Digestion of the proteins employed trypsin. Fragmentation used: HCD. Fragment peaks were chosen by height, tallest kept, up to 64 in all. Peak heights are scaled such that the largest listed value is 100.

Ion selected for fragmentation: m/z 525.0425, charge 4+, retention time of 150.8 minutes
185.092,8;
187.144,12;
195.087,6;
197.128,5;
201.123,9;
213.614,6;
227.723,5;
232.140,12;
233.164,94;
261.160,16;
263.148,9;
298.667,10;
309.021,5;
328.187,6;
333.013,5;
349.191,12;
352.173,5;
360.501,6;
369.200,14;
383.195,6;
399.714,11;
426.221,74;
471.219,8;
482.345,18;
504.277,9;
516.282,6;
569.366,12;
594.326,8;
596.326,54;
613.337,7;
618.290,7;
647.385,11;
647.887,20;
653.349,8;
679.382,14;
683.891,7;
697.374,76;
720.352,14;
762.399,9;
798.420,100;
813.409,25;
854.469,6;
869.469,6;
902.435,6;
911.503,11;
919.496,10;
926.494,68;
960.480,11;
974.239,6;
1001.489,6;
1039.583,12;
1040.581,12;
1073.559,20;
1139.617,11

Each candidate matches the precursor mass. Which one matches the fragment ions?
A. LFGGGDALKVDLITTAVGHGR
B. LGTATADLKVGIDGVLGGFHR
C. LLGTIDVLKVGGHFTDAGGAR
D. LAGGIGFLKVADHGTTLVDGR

Option A. Matched fragment ions of the b and y series: 17 for A, 0 for B, 2 for C and 1 for D.

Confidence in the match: high, 99%
Annotated peaks:
ion	m/z
int GH	195.087
y4++	213.614
y2	232.140
a2	233.164
b2	261.160
y5++	263.148
y6++	298.667
int VDL	328.187
y7++	349.191
y3-NH3	352.173
y3	369.200
y8++	399.714
y4	426.221
y6	596.326
b7	618.290
y13++	683.891
y7	697.374
y8	798.420
y9	911.503
b11	1073.559
y11	1139.617